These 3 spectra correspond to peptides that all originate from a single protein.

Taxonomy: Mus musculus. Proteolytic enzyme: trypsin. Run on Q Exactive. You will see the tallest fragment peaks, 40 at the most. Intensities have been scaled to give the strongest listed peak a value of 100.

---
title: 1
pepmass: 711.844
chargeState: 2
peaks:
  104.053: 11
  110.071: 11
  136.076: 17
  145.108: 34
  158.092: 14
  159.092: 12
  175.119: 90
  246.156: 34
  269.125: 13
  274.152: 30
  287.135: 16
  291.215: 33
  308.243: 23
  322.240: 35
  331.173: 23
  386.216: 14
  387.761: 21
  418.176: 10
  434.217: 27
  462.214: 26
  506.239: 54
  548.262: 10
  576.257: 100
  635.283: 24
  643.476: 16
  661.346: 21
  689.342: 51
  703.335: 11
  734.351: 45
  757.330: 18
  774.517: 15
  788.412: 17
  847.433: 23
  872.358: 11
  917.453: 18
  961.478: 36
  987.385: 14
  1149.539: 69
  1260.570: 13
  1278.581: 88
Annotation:
| m/z | ion |
|---|---|
| 175.119 | y1+ +R |
| 506.239 | y4+ +AME |
| 635.283 | y5+ +E |
| 734.351 | y6+ +V |
| 847.433 | y7+ +I |
| 961.478 | y8+ +N |
| 1149.539 | y10+ +GM |
| 274.152 | b1+ +[iTRAQ4plex]-E |
| 331.173 | b2+ +G |
| 462.214 | b3+ +M |
| 576.257 | b4+ +N |
| 689.342 | b5+ +I |
| 788.412 | b6+ +V |
| 917.453 | b7+ +E |
| 158.092 | y1-NH3+ |
| 287.135 | y2-NH3+ |
| 418.176 | y3-NH3+ |
| 246.156 | a1+ |
| 434.217 | a3+ |
| 548.262 | a4+ |
| 661.346 | a5+ |
| 703.335 | precursor-NH3++ |
| 104.053 | imm. M |
| 145.108 | whole tag |
Candidate peptides:
#1 [iTRAQ4plex]-EGMNIVEAMER: 99%

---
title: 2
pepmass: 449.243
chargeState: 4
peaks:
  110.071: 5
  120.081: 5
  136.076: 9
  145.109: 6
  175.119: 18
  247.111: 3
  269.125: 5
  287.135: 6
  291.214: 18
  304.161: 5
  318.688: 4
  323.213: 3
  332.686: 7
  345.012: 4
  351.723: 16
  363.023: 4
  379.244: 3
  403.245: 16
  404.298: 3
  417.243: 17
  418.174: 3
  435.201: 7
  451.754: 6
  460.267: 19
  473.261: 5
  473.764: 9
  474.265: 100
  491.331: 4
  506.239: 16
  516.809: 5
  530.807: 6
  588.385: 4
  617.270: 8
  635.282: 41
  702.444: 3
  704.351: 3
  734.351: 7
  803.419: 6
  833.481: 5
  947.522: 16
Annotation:
| m/z | ion |
|---|---|
| 175.119 | y1+ +R |
| 304.161 | y2+ +E |
| 435.201 | y3+ +M |
| 506.239 | y4+ +A |
| 635.282 | y5+ +E |
| 734.351 | y6+ +V |
| 323.213 | b3++ +[iTRAQ4plex]-VK[iTRAQ4plex]E |
| 702.444 | b4+ +G |
| 351.723 | b4++ |
| 833.481 | b5+ +M |
| 417.243 | b5++ |
| 947.522 | b6+ +N |
| 474.265 | b6++ |
| 530.807 | b7++ +I |
| 287.135 | y2-NH3+ |
| 418.174 | y3-NH3+ |
| 617.270 | y5-H2O+ |
| 145.109 | whole tag |
Candidate peptides:
#1 [iTRAQ4plex]-VK[iTRAQ4plex]EGMNIVEAMER: 99%

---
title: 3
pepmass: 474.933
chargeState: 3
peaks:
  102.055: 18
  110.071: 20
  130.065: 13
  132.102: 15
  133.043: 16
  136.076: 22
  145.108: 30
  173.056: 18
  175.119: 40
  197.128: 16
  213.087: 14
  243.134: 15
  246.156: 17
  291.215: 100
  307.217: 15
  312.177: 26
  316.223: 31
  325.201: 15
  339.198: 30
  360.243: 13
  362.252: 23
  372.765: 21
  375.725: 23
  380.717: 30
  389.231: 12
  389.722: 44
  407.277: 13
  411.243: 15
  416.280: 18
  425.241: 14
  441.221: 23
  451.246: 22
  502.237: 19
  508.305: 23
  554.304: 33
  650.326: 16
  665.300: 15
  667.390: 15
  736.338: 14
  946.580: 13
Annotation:
| m/z | ion |
|---|---|
| 132.102 | y1+ +L |
| 316.223 | b3++ +[iTRAQ4plex]-K[iTRAQ4plex]IT |
| 372.765 | b4++ +I |
| 416.280 | b5++ +S |
| 946.580 | b6+ +D |
| 243.134 | y2-NH3+ |
| 307.217 | b3-H2O++ |
| 407.277 | b5-H2O++ |
| 133.043 | imm. C(cam) |
| 145.108 | whole tag |
Candidate peptides:
#1 [iTRAQ4plex]-K[iTRAQ4plex]ITISDC[Carbamidomethyl]GQL: 99%

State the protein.
Peptidyl-prolyl cis-trans isomerase A (Ppia, P17742).

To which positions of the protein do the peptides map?
VKEGMNIVEAMER (132-144), EGMNIVEAMER (134-144), KITISDCGQL (155-164).

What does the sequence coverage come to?
covered=23; length=164 residues; coverage=14%